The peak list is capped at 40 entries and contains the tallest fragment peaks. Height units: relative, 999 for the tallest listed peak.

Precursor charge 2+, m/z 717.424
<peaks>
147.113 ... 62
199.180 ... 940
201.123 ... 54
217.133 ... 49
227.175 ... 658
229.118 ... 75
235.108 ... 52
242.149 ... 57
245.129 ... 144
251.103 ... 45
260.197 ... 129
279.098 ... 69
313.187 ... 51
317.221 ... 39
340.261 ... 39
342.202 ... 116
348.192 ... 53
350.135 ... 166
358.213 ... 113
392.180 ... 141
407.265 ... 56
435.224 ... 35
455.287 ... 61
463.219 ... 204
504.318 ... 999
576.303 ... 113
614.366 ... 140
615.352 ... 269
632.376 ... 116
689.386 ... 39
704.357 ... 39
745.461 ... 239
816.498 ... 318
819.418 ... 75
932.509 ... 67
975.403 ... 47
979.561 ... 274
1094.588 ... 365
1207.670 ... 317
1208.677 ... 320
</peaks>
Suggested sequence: LLLDYAIQPFLK
Posterior probability: 99%
Competing matches: nothing close
Mods: none; Theoretical neutral mass: 1432.8330 Da; Intensity explained: 92%; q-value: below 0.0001; Residues whose order the peaks leave open: none
Explained peaks: y4 504.318, a2 199.180, b2 227.175, y9 1094.588, y10 isotope 1208.677, y7 816.498, y10 1207.670, y8 979.561, y5-NH3 615.352, y6 745.461, int. LDYA 463.219, int. DYA 350.135, int. PF 245.129, int. LDY 392.180, y2 260.197, int. LLD 342.202, y5 632.376, int. PFL 358.213, int. LD 229.118, int. DY 279.098, y1 147.113, b4 455.287, int. IQ 242.149, y3 407.265, int. LD-CO 201.123, int. YAI 348.192, int. YA 235.108, int. AIQ 313.187, int. PF-CO 217.133, int. DY-CO 251.103, b6 689.386, b3 340.261
Another precursor seems to contribute: AGDVEM[+15.9949]LQDMILSATNEAVK (3+, m/z 717.68): y3 317.221, y8 819.418, y9 932.509, b9 975.403

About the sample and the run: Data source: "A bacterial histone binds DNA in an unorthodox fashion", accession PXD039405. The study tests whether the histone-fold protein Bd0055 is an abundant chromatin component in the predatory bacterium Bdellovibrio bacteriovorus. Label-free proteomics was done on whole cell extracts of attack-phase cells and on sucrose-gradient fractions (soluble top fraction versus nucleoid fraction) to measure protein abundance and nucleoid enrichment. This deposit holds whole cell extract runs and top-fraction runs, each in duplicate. Peptides were produced with trypsin as the protease. Frag. method: HCD.